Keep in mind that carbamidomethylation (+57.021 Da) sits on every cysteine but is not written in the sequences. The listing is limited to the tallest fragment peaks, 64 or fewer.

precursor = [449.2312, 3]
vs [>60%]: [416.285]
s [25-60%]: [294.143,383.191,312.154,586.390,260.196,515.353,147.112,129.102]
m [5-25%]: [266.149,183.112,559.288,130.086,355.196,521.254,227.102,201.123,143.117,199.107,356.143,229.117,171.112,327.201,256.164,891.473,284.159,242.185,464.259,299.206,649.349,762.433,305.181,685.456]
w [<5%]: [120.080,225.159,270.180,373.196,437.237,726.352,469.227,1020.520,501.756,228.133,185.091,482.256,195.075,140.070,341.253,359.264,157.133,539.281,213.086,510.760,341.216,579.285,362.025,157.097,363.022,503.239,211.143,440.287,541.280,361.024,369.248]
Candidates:
1. LDPEELKSESAK 99%
Modifications: none
Elemental formula: C57H96N14O23
Calculated mass: 1344.6773 Da
Precursor error: -4.1 ppm
Matched intensity: 22%
Bond coverage: 8 of 11
From protein: Protein PBDC1 (PBDC1, Q9BVG4)
Taxon: Homo sapiens
Observed mass: 1344.672 Da
Stretches of unproven order: L1-D2, S8-E9, S10-A11
Fragment matches: y1 = 147.112, y3 = 305.181, y5 = 521.254, y6 = 649.349, y7 = 762.433, y8 = 891.473, y9 = 1020.520, y9++ = 510.760, y10++ = 559.288, y10+++ = 373.196, b2 = 229.117, y1-H2O = 129.102, y1-NH3 = 130.086, y5-H2O = 503.239, y8-H2O++ = 437.237, y9-H2O++ = 501.756, a2 = 201.123

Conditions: The sample was sourced from Homo sapiens. Fragmentation was carried out by HCD.